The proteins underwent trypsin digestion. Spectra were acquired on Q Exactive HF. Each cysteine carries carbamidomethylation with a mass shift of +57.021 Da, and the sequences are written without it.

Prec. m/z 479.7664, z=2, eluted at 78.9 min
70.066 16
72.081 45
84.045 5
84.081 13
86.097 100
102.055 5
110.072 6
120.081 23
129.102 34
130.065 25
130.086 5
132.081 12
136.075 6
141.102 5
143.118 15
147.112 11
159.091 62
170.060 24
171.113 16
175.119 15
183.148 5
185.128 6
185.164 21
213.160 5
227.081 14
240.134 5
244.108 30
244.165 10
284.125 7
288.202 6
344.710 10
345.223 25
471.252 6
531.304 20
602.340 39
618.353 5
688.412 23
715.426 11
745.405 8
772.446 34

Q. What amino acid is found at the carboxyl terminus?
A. Arginine [R].

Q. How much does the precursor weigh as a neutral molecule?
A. With 1.00728 as the proton mass, (m/z − 1.00728) × 2 = 957.518 Da.

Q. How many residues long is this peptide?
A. It has 8 residues.

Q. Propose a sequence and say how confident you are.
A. WGIAWGLR
Estimated confidence: 0.99

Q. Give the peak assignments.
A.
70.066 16 ?
72.081 45 ?
84.045 5 ?
84.081 13 ?
86.097 100 imm. L/I
102.055 5 ?
110.072 6 ?
120.081 23 ?
129.102 34 ?
130.065 25 ?
130.086 5 ?
132.081 12 ?
136.075 6 ?
141.102 5 ?
143.118 15 int GI-CO
147.112 11 ?
159.091 62 imm. W
170.060 24 ?
171.113 16 int GI
175.119 15 y1
183.148 5 ?
185.128 6 int IA
185.164 21 ?
213.160 5 ?
227.081 14 ?
240.134 5 ?
244.108 30 b2
244.165 10 ?
284.125 7 ?
288.202 6 y2
344.710 10 ?
345.223 25 y3
471.252 6 precursor-NH3 2+
531.304 20 y4
602.340 39 y5
618.353 5 ?
688.412 23 ?
715.426 11 y6
745.405 8 ?
772.446 34 y7